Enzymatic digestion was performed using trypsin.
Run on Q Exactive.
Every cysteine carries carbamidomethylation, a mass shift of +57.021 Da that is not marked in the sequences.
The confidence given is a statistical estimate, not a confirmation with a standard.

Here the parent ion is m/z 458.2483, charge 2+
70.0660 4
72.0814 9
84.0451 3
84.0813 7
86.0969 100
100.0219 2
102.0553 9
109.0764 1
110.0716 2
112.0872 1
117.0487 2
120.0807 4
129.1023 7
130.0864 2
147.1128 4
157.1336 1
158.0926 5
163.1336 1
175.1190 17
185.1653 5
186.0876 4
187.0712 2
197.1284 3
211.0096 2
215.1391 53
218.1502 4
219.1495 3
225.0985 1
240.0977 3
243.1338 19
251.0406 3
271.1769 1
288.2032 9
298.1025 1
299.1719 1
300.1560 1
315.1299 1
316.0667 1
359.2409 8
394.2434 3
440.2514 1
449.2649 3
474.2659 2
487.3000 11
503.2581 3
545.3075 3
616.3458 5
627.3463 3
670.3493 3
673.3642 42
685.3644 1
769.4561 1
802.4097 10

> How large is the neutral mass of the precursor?
By the relation M = (m/z − 1.00728) × 2, M is 914.482 Da.

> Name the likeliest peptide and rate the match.
1. LEGEQAIR: high

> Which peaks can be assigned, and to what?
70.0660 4 ?
72.0814 9 ?
84.0451 3 immonium E-H2O
84.0813 7 ?
86.0969 100 immonium L/I
100.0219 2 ?
102.0553 9 immonium E
109.0764 1 ?
110.0716 2 ?
112.0872 1 immonium R-NH3
117.0487 2 ?
120.0807 4 ?
129.1023 7 ?
130.0864 2 ?
147.1128 4 ?
157.1336 1 ?
158.0926 5 y1-NH3
163.1336 1 ?
175.1190 17 y1
185.1653 5 ?
186.0876 4 ?
187.0712 2 EG internal
197.1284 3 ?
211.0096 2 ?
215.1391 53 a2
218.1502 4 ?
219.1495 3 ?
225.0985 1 ?
240.0977 3 ?
243.1338 19 b2
251.0406 3 ?
271.1769 1 y2-NH3
288.2032 9 y2
298.1025 1 ?
299.1719 1 ?
300.1560 1 b3
315.1299 1 GEQ internal
316.0667 1 ?
359.2409 8 y3
394.2434 3 ?
440.2514 1 ?
449.2649 3 ?
474.2659 2 ?
487.3000 11 y4
503.2581 3 ?
545.3075 3 ?
616.3458 5 y5
627.3463 3 ?
670.3493 3 ?
673.3642 42 y6
685.3644 1 ?
769.4561 1 ?
802.4097 10 y7